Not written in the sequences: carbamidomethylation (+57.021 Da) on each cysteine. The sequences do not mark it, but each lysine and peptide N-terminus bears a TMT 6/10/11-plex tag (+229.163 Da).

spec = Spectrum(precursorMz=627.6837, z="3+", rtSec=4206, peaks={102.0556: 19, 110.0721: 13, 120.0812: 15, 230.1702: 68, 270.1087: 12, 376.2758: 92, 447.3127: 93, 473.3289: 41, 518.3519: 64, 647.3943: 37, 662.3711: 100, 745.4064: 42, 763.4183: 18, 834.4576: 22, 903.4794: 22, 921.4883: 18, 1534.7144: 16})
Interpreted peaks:
376.2758  y1
447.3127  y2
518.3519  y3
647.3943  y4
662.3711  b4
763.4183  b5
834.4576  b6
921.4883  b7
745.4064  b5-H2O
903.4794  b7-H2O
102.0556  immonium E
120.0812  immonium F
230.1702  cleaved tag
Rank 1: FVADTASEALEAAK
Conf.: 0.99
Modified residues: only the fixed ones
Chemical formula: C78[13C]8H139N17[15N]2O27
Calculated monoisotopic mass: 1880.0297 Da
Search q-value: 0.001
Residues whose order the peaks leave open: F1-D4, E8-L10

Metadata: Derived from Danio rerio. Experimental condition: material: liver; time: 21 days exposure. Cleaved with trypsin. Acquisition instrument: Q Exactive.